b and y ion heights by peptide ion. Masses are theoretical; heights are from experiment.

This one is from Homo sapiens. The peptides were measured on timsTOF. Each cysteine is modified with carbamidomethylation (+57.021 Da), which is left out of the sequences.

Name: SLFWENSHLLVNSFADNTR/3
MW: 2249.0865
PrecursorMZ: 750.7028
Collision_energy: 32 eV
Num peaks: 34
201.123 74 b2
348.192 34 b3
390.210 39 y3
462.712 46 y8^2+
501.227 66 b8^2+
505.237 49 y4
512.246 52 y9^2+
534.271 38 b4
557.769 72 b9^2+
576.274 62 y5
614.311 51 b10^2+
625.330 40 y11^2+
663.314 28 b5
663.846 59 b11^2+
693.860 66 y12^2+
720.867 58 b12^2+
723.342 100 y6
764.383 78 b13^2+
794.397 43 y14^2+
810.374 31 y7
858.919 83 y15^2+
864.389 12 b7
873.436 53 b15^2+
924.417 69 y8
951.958 98 y16^2+
1001.448 25 b8
1023.485 20 y9
1025.493 56 y17^2+
1114.532 19 b9
1136.569 23 y10
1227.616 32 b10
1249.654 16 y11
1326.684 25 b11
1527.759 28 b13

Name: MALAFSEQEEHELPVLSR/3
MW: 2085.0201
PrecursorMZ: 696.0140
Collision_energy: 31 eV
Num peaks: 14
316.169 47 b3
387.206 66 b4
534.274 38 b5
571.356 51 y5
621.307 34 b6
733.368 44 y12^2+
776.884 55 y13^2+
813.483 33 y7
850.418 100 y14^2+
885.936 81 y15^2+
942.479 36 y16^2+
950.542 25 y8
977.997 38 y17^2+
1079.584 46 y9

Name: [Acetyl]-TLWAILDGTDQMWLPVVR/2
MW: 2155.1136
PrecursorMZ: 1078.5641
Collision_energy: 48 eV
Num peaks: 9
470.309 100 y4
583.393 38 y5
769.472 36 y6
855.461 95 b7
900.512 51 y7
1143.598 69 y9
1256.616 42 b11
1416.694 41 y12
1573.736 44 b13

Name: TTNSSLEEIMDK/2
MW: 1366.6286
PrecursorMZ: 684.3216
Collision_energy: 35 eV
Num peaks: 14
262.140 100 y2
393.180 51 y3
404.178 32 b4
506.264 42 y4
604.294 34 b6
635.307 38 y5
764.349 34 y6
862.379 38 b8
877.434 61 y7
964.466 31 y8
975.463 22 b9
1051.498 68 y9
1165.541 46 y10
1266.588 23 y11

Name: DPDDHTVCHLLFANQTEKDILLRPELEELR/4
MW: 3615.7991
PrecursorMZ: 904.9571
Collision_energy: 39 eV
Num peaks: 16
580.200 19 b5
595.748 46 b10^2+
634.372 79 y10^2+
652.290 100 b11^2+
681.247 31 b6
690.914 46 y11^2+
761.343 36 b13^2+
812.475 31 y13^2+
818.365 27 b14^2+
885.468 21 y7
927.520 60 y15^2+
932.918 22 b16^2+
997.439 25 b17^2+
1077.405 20 b9
1157.624 27 y19^2+
1214.166 52 y20^2+

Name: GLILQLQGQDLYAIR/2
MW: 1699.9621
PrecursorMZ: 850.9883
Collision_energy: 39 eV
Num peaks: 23
284.197 66 b3
288.203 34 y2
359.240 53 y3
397.281 54 b4
522.303 54 y4
525.340 97 b5
635.388 27 y5
638.424 100 b6
750.414 50 y6
766.482 43 b7
823.504 14 b8
878.473 31 y7
935.495 51 y8
951.562 19 b9
1063.553 98 y9
1066.589 15 b10
1176.637 54 y10
1179.673 22 b11
1304.696 54 y11
1342.737 22 b12
1413.774 14 b13
1417.780 47 y12
1526.858 21 b14

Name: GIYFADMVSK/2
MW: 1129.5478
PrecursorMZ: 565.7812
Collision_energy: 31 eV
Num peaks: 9
333.213 32 y3
334.176 45 b3
464.254 10 y4
481.245 7 b4
579.281 17 y5
650.318 100 y6
797.386 35 y7
798.349 9 b7
960.450 59 y8

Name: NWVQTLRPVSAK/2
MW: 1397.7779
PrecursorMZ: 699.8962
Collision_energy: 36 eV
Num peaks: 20
218.150 37 y2
301.130 73 b2
305.182 19 y3
400.198 46 b3
404.250 12 y4
501.303 35 y5
528.257 14 b4
629.304 17 b5
657.404 16 y6
742.388 9 b6
770.488 8 y7
871.536 55 y8
898.489 25 b7
995.542 8 b8
999.595 100 y9
1094.611 7 b9
1098.663 60 y10
1181.643 8 b10
1252.680 8 b11
1284.742 11 y11

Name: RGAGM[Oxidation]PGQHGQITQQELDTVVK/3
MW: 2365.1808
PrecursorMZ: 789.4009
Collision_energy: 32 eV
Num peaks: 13
246.181 67 y2
446.297 62 y4
454.711 100 b9^2+
547.251 97 b11^2+
603.793 57 b12^2+
643.298 77 b7
654.317 63 b13^2+
718.347 79 b14^2+
729.894 85 y13^2+
771.357 66 b8
782.376 78 b15^2+
1110.545 69 b21^2+
1160.616 65 y10

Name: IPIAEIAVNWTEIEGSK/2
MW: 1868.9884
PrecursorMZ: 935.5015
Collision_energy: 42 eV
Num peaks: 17
324.228 41 b3
395.265 42 b4
420.209 30 y4
524.308 100 b5
637.392 44 b6
662.336 73 y6
708.429 60 b7
763.383 61 y7
807.497 85 b8
921.540 54 b9
949.463 71 y8
1063.505 32 y9
1162.574 69 y10
1233.611 50 y11
1475.738 50 y13
1546.775 58 y14
1579.837 59 b14

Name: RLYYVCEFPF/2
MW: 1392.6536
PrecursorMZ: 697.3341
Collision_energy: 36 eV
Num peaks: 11
263.139 100 y2
410.207 35 y3
433.256 18 b3
596.319 36 b4
695.388 55 b5
699.281 20 y5
855.418 38 b6
961.412 15 y7
984.461 63 b7
1124.476 14 y8
1131.529 90 b8